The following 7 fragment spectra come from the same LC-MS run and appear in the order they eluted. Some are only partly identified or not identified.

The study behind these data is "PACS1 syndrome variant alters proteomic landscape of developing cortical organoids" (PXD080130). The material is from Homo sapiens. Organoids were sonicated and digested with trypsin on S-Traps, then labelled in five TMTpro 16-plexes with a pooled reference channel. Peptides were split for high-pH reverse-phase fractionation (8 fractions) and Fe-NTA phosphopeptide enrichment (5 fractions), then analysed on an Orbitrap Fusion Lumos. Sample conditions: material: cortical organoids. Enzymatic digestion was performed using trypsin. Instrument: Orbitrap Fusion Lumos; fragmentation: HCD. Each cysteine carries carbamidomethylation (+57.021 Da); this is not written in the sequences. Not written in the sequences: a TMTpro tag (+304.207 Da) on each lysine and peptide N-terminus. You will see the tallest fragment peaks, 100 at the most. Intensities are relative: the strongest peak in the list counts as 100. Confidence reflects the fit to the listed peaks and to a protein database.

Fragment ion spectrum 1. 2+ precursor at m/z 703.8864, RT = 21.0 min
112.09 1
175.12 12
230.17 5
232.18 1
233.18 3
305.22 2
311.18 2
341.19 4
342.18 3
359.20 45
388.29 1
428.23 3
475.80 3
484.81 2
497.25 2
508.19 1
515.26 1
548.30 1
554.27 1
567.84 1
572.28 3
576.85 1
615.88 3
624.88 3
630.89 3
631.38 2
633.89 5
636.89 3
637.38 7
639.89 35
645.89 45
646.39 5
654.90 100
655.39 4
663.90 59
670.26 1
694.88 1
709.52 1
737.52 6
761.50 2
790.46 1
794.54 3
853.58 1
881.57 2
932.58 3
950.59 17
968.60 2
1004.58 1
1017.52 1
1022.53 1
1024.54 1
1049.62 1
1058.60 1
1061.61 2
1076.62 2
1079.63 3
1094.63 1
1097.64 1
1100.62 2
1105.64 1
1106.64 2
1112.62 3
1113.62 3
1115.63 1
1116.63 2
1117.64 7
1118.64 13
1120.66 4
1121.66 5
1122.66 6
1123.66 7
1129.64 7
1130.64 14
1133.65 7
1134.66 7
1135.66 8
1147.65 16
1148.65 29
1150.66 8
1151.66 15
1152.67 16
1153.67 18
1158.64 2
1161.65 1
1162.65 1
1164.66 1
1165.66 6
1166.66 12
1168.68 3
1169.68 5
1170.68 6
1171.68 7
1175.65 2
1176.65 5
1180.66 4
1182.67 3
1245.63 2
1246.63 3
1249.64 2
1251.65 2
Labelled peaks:
175.12 y1 +R
359.20 y3 +PS
670.26 y6 +GSS(+79.97)
737.52 b1 +K
794.54 b2 +G
881.57 b3 +S
341.19 y3-18
342.18 y3-17
428.23 y4-98
508.19 y4-18
515.26 y5-98
572.28 y6-98
950.59 b4-98
475.80 b4-98^2
567.84 b6-98^2
709.52 a1
853.58 a3
654.90 prec-98^2
694.88 prec-18^2
112.09 immonium R-17
305.22 tag ion
Possible identities:
  KGSS(+79.97)PSR [confident, 98%]
Molecular formula: C44[13C]14H102N13[15N]4O20P

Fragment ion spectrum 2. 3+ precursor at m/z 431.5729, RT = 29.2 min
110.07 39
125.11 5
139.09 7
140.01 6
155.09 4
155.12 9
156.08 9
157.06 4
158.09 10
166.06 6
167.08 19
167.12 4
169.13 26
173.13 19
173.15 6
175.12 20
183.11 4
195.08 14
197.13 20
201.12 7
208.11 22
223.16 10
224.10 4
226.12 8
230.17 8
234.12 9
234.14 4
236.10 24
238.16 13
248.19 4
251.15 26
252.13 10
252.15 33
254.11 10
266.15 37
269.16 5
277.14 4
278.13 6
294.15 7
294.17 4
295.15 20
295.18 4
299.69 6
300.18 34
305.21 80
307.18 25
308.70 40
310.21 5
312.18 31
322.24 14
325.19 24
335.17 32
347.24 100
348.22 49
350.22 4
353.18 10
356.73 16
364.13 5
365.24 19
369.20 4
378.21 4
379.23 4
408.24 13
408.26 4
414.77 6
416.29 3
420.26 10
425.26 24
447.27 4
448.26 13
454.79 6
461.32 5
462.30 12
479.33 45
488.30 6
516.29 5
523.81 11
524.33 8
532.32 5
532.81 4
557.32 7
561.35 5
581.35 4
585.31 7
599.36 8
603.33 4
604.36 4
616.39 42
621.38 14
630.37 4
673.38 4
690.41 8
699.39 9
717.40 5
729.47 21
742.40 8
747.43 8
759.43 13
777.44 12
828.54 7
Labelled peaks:
175.12 y1 +R
312.18 y2 +H
425.26 y3 +L
524.33 y4 +V
621.38 y5 +P
158.09 y1-17
294.17 y2-18
295.15 y2-17
408.24 y3-17
604.36 y5-17
690.41 y6-98
777.44 y7-98
110.07 immonium H
305.21 tag ion
Possible identities:
  LSS(+79.97)PVLHR [likely, 80%]
  LS(+79.97)SPVLHR [unlikely, 10%]
Same sequence; the site is what is uncertain.

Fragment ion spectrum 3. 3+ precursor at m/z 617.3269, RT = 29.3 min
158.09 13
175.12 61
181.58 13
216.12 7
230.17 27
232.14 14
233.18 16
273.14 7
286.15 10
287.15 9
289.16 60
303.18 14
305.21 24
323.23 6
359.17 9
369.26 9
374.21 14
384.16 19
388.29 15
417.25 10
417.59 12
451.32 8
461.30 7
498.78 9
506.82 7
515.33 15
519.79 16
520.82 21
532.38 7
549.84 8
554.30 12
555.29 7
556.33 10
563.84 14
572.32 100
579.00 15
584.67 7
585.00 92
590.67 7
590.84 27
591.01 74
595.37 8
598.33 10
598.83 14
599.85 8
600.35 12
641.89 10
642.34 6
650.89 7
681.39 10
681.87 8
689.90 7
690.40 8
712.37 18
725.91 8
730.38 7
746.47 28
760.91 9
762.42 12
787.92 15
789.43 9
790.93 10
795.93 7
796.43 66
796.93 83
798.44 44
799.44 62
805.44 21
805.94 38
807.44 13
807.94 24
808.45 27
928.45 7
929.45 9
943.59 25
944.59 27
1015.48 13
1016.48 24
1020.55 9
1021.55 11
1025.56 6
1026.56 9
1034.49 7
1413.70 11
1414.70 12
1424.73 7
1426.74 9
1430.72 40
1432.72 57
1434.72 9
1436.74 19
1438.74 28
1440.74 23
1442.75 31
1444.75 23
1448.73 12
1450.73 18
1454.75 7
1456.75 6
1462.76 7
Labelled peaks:
175.12 y1 +R
303.18 y2 +Q
374.21 y3 +A
572.32 y5 +PT
369.26 b1^2 +K
520.82 b4^2 +SSE
556.33 b5^2 +A
158.09 y1-17
286.15 y2-17
554.30 y5-18
555.29 y5-17
712.37 y7-98
928.45 y9-98
1015.48 y10-98
590.84 b6-98^2
689.90 b8-98^2
584.67 prec-98^3
305.21 tag ion
690.40 b8-98^2+i
Possible identities:
  KSSEAS(+79.97)PTAQR [confident, 99%]
Molecular formula: C62[13C]14H131N18[15N]4O28P

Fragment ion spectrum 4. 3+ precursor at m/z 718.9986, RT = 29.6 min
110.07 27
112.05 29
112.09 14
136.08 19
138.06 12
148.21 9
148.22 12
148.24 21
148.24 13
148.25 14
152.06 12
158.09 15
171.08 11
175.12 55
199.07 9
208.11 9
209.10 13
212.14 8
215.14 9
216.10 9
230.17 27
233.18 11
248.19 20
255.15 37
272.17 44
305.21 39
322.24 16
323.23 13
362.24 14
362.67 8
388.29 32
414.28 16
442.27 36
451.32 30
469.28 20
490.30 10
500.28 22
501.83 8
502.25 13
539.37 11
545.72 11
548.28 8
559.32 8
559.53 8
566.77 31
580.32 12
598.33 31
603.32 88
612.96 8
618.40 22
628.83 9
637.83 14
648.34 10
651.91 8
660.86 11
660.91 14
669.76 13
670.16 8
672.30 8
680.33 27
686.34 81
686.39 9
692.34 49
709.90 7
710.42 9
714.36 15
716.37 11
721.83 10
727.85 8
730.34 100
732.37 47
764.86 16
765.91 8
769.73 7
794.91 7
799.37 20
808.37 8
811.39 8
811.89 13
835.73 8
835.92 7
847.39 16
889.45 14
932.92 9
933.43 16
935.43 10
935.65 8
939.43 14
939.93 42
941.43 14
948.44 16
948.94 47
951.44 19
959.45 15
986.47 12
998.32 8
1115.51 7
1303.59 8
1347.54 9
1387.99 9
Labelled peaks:
175.12 y1 +R
272.17 y2 +P
603.32 y5 +PAY
732.37 y6 +E
847.39 y7 +D
502.25 y8^2 +R
566.77 y9^2 +E
730.34 y12^2 +PTE
442.27 b1 +H
158.09 y1-17
255.15 y2-17
714.36 y6-18
986.47 y8-17
1115.51 y9-17
721.83 y12-17^2
764.86 y13-98^2
808.37 y14-98^2
598.33 b3-98
727.85 b10-98^2
811.89 b12-98^2
414.28 a1
686.34 prec-98^3
110.07 immonium H
112.09 immonium R-17
136.08 immonium Y
305.21 tag ion
Possible identities:
  HSS(+79.97)PTEERDEPAYPR [confident, 98%]
Molecular formula: C82[13C]7H137N24[15N]2O34P

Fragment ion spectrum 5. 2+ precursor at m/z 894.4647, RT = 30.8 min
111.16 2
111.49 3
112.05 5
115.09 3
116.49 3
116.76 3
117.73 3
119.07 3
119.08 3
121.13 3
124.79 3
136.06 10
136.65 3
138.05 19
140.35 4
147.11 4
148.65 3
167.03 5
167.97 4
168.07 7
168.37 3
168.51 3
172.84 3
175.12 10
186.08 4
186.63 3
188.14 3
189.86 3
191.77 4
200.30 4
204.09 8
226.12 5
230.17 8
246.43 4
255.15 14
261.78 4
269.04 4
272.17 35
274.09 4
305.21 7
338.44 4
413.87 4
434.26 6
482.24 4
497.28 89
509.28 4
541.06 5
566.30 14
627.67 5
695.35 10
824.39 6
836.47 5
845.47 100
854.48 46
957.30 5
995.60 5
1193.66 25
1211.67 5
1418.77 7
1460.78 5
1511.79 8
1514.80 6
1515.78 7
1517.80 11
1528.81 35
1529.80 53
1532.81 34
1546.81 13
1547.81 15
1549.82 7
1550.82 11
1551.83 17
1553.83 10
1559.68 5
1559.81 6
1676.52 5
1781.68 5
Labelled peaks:
175.12 y1 +R
272.17 y2 +P
497.28 y4 +PQ
434.26 b1 +E
995.60 b3 +KE
255.15 y2-17
566.30 y5-98
695.35 y6-98
824.39 y7-98
1193.66 b5-98
1418.77 b7-98
845.47 prec-98^2
305.21 tag ion
Possible identities:
  EKEES(+79.97)PQPR [confident, 99%]
Molecular formula: C61[13C]14H125N16[15N]4O27P

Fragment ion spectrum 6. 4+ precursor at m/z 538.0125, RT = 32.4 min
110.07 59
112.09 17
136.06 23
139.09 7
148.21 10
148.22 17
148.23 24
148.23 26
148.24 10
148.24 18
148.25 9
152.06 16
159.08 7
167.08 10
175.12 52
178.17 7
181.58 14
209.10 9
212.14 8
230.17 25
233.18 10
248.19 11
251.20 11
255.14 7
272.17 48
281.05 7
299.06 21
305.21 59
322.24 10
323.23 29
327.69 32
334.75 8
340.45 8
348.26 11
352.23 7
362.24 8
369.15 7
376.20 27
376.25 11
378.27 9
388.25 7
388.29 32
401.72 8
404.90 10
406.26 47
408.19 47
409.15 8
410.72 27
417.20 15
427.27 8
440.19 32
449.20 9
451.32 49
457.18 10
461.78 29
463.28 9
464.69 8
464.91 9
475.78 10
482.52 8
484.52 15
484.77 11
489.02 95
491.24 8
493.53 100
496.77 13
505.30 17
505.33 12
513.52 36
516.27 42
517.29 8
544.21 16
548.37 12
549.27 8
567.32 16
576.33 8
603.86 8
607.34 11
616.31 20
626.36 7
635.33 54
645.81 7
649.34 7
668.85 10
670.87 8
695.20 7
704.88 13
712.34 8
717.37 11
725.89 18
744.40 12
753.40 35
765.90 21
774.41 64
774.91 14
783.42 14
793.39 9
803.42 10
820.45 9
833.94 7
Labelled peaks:
175.12 y1 +R
272.17 y2 +P
327.69 y5^2 +PER
406.26 b1 +T
427.27 b5^2
616.31 b8^2 +S(+79.97)PN
255.14 y2-17
820.45 y7-98
410.72 y7-98^2
516.27 y9-98^2
461.78 b6-98^2
567.32 b8-98^2
378.27 a1
513.52 prec-98^4
112.09 immonium R-17
305.21 tag ion
Possible identities:
  TPPPRS(+79.97)PNPS(+79.97)PERPR [confident, 99%]
Molecular formula: C80[13C]7H144N26[15N]2O31P2

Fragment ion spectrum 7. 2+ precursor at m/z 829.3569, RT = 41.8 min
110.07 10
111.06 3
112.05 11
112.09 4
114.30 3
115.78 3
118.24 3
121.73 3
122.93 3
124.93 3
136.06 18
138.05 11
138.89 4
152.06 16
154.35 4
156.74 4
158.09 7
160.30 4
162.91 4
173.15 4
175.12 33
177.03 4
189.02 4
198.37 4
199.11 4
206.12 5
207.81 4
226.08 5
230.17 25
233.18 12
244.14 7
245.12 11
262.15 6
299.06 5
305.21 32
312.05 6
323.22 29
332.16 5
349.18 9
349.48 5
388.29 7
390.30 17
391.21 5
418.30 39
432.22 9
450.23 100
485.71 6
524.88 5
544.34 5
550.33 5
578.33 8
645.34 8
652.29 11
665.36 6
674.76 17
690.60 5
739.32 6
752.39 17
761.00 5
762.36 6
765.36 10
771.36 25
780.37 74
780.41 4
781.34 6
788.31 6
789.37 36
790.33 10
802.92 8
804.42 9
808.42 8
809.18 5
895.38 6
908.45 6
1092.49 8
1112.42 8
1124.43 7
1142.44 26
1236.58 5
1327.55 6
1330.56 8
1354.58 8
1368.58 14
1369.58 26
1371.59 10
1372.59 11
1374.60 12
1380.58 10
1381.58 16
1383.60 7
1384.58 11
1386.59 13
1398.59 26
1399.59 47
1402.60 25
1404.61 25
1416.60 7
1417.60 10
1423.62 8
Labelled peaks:
175.12 y1 +R
262.15 y2 +S
349.18 y3 +S
450.23 y4 +T
652.29 y6 +SD
739.32 y7 +S
418.30 b1 +L
578.33 b2 +C
665.36 b3 +S
752.39 b4 +S
158.09 y1-17
244.14 y2-18
245.12 y2-17
332.16 y3-17
432.22 y4-18
895.38 y9-98
1142.44 y11-98
908.45 b6-98
390.30 a1
550.33 a2
780.37 prec-98^2
112.09 immonium R-17
305.21 tag ion
Possible identities:
  LCSSS(+79.97)SSDTSSR [probable, 85%]
  LCSSSS(+79.97)SDTSSR [unlikely, 10%]
  LCSS(+79.97)SSSDTSSR [unlikely, 5%]
Same sequence; the site is what is uncertain.
Molecular formula: C54[13C]7H106N17[15N]2O30PS